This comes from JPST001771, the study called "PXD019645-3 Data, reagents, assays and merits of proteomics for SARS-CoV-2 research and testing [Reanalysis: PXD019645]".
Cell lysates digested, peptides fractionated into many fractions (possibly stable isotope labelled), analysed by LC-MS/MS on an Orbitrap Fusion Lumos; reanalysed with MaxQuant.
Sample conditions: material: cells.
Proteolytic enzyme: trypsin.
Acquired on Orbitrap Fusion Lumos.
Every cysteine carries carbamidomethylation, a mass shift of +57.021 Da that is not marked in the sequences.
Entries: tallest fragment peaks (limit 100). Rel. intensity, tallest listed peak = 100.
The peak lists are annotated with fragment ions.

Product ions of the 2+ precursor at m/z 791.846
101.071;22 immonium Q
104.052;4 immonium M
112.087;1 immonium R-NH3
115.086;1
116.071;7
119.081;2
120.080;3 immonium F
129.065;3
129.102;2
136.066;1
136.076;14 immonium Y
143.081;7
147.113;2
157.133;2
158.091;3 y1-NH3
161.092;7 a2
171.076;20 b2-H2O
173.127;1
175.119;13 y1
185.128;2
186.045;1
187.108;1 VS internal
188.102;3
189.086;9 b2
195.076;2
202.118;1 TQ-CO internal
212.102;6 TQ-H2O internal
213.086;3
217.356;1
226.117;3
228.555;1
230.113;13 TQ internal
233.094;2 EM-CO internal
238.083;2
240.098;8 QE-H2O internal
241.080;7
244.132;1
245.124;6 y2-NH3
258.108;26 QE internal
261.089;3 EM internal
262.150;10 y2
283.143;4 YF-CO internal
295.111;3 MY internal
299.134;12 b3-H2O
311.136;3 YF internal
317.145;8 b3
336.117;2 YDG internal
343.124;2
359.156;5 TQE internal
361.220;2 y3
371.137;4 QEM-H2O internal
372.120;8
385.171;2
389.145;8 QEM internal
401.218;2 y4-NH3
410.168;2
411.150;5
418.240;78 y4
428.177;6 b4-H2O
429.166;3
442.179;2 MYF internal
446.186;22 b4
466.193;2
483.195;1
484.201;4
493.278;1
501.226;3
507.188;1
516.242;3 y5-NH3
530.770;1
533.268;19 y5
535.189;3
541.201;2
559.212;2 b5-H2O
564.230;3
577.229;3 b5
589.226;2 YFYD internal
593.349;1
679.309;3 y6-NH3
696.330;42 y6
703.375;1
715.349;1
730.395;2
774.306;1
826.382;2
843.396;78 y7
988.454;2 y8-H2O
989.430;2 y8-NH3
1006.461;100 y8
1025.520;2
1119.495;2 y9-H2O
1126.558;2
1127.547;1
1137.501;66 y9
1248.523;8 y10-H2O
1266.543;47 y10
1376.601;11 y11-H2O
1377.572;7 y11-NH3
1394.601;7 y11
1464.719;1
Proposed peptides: {"STQEMYFYDGVSR": 0.99}
Modified residues: none
Share of listed intensity explained: 87%
Bond coverage: 11 of 12
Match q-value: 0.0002
Precursor neutral mass: 1581.677 Da